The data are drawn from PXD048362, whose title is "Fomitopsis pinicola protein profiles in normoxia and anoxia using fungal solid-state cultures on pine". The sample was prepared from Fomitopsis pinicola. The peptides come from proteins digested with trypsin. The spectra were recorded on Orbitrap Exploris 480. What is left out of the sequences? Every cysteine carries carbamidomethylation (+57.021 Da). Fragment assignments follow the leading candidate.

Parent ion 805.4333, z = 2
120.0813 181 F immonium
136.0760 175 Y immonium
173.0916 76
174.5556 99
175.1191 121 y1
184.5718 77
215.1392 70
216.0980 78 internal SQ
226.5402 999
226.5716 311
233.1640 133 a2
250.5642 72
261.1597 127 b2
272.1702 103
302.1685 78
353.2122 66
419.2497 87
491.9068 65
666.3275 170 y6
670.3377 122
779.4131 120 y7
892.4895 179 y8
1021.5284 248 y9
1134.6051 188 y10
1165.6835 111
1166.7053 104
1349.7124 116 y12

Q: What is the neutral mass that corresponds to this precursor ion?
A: Neutral mass = 2 × (m/z − 1.00728) = 1608.852 Da.

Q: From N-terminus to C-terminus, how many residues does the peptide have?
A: It has 14 residues.

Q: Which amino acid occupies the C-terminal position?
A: R, that is, arginine.

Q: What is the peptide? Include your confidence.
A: {"LFSQIEILYEAGAR": 0.99}

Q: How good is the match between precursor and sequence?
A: Against the calculated m/z of 805.4329, the error is +0.6 ppm.

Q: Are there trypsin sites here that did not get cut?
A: No missed cleavages.

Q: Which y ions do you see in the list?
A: y1, y6, y7, y8, y9, y10 and y12.

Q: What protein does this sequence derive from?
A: Carbohydrate esterase family 16 protein (FOMPIDRAFT_1169340, S8DU77, Fomitopsis schrenkii), residues 162 to 175.